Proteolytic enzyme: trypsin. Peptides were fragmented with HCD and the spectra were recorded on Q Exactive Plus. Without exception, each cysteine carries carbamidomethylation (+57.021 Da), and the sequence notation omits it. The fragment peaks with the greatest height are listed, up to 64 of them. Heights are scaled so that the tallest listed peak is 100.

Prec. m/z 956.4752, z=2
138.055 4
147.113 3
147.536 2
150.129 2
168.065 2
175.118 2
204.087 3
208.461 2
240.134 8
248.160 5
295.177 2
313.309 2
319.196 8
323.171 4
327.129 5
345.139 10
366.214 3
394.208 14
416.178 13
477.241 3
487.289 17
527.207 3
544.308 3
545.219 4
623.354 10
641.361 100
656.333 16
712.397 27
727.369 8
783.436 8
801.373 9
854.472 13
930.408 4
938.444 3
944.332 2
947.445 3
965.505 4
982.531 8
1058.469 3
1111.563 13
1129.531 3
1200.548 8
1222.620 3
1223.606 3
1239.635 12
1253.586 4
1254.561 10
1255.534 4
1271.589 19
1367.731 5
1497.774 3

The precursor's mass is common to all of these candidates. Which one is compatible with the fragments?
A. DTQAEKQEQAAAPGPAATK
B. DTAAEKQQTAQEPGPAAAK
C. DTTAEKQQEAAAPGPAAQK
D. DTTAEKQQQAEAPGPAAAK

DTQAEKQEQAAAPGPAATK, option A.

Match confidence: almost certain
Explained peaks:
147.113  y1
240.134  internal-AAP
248.160  y2
319.196  y3
323.171  internal-APGP
327.129  b3-H2O
345.139  b3
394.208  internal-PGPAA
416.178  b4
487.289  y5
527.207  b5-H2O
544.308  y6
545.219  b5
623.354  y7-H2O
641.361  y7
712.397  y8
783.436  y9
801.373  b7
854.472  y10
930.408  b8
965.505  y11-NH3
982.531  y11
1058.469  b9
1111.563  y12
1200.548  b11
1222.620  y13-NH3
1239.635  y13
1253.586  b12-H2O
1254.561  b12-NH3
1271.589  b12
1367.731  y14